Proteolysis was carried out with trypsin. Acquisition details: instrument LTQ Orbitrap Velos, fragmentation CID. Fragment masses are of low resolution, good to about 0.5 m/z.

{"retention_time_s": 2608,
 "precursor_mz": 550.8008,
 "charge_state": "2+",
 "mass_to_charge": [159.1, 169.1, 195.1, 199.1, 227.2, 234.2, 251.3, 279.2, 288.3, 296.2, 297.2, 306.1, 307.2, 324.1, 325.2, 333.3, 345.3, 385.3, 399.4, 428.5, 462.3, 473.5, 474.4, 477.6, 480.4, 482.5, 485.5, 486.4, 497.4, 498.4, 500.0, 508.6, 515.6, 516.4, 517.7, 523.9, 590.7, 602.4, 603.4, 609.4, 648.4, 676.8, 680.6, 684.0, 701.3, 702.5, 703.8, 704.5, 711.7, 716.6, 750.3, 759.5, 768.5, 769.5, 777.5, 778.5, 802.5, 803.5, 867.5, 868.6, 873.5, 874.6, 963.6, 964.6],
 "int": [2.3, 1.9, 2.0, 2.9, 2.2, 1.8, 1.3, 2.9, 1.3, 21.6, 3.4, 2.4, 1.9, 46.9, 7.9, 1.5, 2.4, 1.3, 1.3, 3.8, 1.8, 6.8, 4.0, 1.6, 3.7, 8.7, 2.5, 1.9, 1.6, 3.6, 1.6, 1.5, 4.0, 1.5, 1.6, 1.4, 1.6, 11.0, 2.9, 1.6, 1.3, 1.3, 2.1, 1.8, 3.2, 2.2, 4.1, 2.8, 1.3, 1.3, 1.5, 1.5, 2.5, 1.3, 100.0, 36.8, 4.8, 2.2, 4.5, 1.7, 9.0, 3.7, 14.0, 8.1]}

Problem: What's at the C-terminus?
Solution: Lysine, K.

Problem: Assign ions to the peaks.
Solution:
| m/z | ion |
|---|---|
| 777.5 | y7 |
| 324.1 | b2 |
| 778.5 | y7 isotope |
| 296.2 | a2 |
| 963.6 | y8 |
| 482.5 | y8(2+) |
| 964.6 | y8 isotope |
| 867.5 | b7 |
| 768.5 | b6 |
| 306.1 | b2-H2O |
| 159.1 | imm(W) |
| 680.6 | y6 |
| 868.6 | b7 isotope |
| 769.5 | b6 isotope |

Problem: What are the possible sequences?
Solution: HWPFTVVSK
Reliability: 99%

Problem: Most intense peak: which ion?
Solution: The peak at m/z 777.5 belongs to y7, i.e. the last 7 residues (PFTVVSK), charge 1+.

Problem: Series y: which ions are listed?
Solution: y6, y7 and y8.